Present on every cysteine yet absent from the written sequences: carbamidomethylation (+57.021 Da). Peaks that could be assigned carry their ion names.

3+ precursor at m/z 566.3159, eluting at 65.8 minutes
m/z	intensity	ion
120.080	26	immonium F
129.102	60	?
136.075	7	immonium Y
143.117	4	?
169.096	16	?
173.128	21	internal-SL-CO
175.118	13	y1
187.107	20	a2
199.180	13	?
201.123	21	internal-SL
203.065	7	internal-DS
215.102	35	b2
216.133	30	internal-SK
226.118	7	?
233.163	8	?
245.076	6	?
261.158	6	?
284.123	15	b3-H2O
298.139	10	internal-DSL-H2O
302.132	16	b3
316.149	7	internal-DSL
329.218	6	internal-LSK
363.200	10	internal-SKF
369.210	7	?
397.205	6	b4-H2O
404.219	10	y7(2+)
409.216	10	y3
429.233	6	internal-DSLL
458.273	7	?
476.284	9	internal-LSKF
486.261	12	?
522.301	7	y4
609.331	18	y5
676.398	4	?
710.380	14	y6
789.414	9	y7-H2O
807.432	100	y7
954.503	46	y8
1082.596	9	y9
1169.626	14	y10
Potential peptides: {"VDSLLSKFPTSLYAR": "very strong"}
Theoretical neutral mass: 1695.9196 Da; Precursor mass error: +3.7 ppm; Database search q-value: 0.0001; Protein's organism: Aspergillus brasiliensis

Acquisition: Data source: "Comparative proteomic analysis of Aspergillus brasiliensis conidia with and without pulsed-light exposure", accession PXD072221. The sample was taken from Aspergillus brasiliensis CBS 101740. Proteins were digested with trypsin. The mass spectrometer was Q Exactive HF.